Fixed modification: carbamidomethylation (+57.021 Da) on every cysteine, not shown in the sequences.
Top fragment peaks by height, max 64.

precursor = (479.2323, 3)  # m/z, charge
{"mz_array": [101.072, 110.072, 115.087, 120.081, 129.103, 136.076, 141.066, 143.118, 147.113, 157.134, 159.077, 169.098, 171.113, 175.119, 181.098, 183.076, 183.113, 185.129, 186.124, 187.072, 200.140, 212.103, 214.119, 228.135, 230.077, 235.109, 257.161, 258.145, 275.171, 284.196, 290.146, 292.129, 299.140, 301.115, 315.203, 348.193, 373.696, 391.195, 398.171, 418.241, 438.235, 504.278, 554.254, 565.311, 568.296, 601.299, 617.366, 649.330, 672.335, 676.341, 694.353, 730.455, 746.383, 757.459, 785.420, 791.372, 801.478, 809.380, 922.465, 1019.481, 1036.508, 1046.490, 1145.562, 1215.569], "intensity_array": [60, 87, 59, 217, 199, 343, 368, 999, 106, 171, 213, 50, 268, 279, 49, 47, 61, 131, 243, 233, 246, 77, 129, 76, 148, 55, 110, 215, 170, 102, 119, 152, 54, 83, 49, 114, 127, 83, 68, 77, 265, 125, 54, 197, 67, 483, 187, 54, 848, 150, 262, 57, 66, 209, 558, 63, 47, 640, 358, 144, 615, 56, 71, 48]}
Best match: ADNVNLDEFKDR
Estimated confidence: 0.99
Close rivals: none
Mods: none; Monoisotopic mass: 1434.6739 Da; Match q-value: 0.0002; Neutral mass: 1434.675 Da; Order not shown by the fragments: A1-D2
Explained peaks: 120.081 is immonium F, 159.077 is a2, 175.119 is y1, 187.072 is b2, 290.146 is y2, 301.115 is b3, 418.241 is y3, 565.311 is y4, 568.296 is y9^2+, 676.341 is y5-H2O, 694.353 is y5, 791.372 is y6-H2O, 809.380 is y6, 922.465 is y7, 1019.481 is y8-NH3, 1036.508 is y8

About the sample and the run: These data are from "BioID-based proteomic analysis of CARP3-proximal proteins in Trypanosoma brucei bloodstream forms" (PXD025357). Species sampled: Trypanosoma brucei. Recorded for this sample: material: cells; time: bloodstream form. Protein cleavage by trypsin. The instrument in this experiment was Q Exactive. Peaks come from MaxQuant's processed lists, in which most multiply charged fragments are given as 1+.